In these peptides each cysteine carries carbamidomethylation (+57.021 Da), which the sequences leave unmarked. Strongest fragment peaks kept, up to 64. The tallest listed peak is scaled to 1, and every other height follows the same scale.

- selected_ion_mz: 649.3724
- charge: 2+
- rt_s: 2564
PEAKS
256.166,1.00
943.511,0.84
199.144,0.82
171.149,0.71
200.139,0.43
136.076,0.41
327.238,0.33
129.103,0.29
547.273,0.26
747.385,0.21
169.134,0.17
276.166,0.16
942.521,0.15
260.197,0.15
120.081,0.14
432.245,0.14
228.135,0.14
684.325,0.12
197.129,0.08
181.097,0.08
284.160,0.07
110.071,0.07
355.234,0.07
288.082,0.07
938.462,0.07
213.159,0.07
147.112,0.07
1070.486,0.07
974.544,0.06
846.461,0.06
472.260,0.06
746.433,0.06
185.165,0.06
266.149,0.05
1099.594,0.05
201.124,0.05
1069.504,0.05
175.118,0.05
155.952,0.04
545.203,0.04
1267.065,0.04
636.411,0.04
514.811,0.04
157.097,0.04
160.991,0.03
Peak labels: y1 = 147.11, y2 = 260.20, y4 = 432.25, y5 = 547.27, y7 = 747.39, y8 = 846.46, y9 = 943.51, y9++ = 472.26, y11 = 1099.59, b2 = 199.14, b3 = 256.17, b4 = 355.23, y1-H2O = 129.10, a2 = 171.15, a4 = 327.24, int VG = 157.10, int VP-CO = 169.13, int VP = 197.13, int SL = 201.12, int PVS-H2O = 266.15, int PVS = 284.16, int N[+0.9840]GD = 288.08
Possible peptides: {"VVGVPVSLN[+0.9840]GDLK": "high"}
Mods: deamidation on N9
Molecular formula: C58H100N14O19
Calculated mass: 1296.7289 Da
Mass error: +1.0 ppm
Matched intensity: 70%
Cleavages seen: 9 of 12
Order taken from the database: S7-L8, G10-D11

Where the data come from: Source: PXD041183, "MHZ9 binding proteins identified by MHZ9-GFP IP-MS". Organism of origin: Oryza sativa. Conditions of this sample: material: etiolated seedlings; treatment: ethylene; dose: 10 μL/L; time: 8 h ethylene, 2-day-old seedlings; extract: GFP-Trap immunoprecipitation. Protease for the digest: trypsin. Instrument of acquisition: Q Exactive.